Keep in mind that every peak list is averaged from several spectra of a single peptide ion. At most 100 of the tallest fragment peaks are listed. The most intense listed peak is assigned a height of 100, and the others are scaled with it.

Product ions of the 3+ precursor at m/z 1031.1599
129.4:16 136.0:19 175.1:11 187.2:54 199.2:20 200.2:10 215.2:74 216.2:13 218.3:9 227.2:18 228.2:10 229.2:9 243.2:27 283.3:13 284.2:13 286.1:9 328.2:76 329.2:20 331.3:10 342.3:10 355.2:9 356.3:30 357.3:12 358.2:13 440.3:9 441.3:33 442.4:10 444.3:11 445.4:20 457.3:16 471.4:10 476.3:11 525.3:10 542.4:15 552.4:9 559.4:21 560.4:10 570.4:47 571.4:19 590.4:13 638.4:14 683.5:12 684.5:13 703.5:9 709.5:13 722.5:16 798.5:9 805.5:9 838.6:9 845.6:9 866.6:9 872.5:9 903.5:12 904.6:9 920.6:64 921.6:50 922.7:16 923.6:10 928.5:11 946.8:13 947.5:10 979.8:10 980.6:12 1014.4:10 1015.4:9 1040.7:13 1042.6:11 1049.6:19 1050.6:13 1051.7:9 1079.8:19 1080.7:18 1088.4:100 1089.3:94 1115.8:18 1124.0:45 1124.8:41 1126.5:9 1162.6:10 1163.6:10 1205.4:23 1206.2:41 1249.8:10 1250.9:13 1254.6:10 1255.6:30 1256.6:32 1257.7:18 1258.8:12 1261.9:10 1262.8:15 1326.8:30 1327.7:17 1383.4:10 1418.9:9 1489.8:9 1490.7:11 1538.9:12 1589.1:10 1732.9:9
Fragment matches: 136.0 immonium Y, 187.2 a2, 215.2 b2, 218.3 y2, 328.2 b3, 331.3 y3, 441.3 b4, 442.4 b4 iso1, 445.4 y4, 525.3 y9^2, 542.4 y5-17 or a5, 552.4 b5-18, 559.4 y5, 560.4 y5 iso1, 570.4 b5, 571.4 b5 iso1, 683.5 b6, 722.5 y6, 805.5 y7-18, 866.6 y15^2, 903.5 y8-17, 904.6 y8-17 iso1, 920.6 y8, 946.8 y16^2, 1049.6 y9, 1050.6 y9 iso1, 1088.4 y18^2, 1124.0 y19^2, 1162.6 y10, 1205.4 y20^2, 1249.8 y11, 1261.9 y21^2
Proposed peptides: {"DVLLEIYAPWC(+57.02)GHC(+57.02)QSLEPTYNNLAK": 0.99}
Calculated monoisotopic mass: 3090.4579 Da
Backbone bonds with an ion: 18 of 25
Residues whose order the peaks leave open: D1-V2, P9-W10, G12-Q15, P19-T20, A25-K26

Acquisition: The sample was taken from Zea mays. Fragmented using HCD. Fragment tolerance: 0.5 m/z.